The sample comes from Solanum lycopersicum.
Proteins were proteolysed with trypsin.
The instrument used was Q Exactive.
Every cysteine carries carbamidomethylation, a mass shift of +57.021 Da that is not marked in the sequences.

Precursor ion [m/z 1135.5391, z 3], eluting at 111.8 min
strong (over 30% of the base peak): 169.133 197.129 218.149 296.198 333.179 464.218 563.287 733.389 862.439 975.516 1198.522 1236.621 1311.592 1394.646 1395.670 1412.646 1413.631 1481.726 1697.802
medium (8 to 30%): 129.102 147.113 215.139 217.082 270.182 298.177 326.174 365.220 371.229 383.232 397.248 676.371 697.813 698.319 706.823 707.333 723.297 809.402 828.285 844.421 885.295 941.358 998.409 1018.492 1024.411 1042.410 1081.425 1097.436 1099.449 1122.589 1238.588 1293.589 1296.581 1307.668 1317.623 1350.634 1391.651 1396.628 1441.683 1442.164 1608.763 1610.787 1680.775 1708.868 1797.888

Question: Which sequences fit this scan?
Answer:
1) LTVGPPEDNCDITPVVSESSANFIEGLVMDAK (90%)

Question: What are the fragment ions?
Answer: 147.113 y1, 218.149 y2, 333.179 y3, 464.218 y4, 563.287 y5, 676.371 y6, 733.389 y7, 862.439 y8, 975.516 y9, 1122.589 y10, 1236.621 y11, 1307.668 y12, 1481.726 y14, 1610.787 y15, 1697.802 y16, 215.139 b2, 371.229 b4, 809.402 b8, 1198.522 b11, 1311.592 b12, 1412.646 b13, 1608.763 b15, 129.102 y1-H2O, 844.421 y8-H2O, 1680.775 y16-NH3, 197.129 b2-H2O, 296.198 b3-H2O, 1293.589 b12-H2O, 1394.646 b13-H2O, 217.082 int. SE, 270.182 int. GLV, 298.177 int. TPV, 383.232 int. PVVS, 397.248 int. TPVV

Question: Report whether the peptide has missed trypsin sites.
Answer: None present.

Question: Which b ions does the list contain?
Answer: b2, b4, b8, b11, b12, b13 and b15.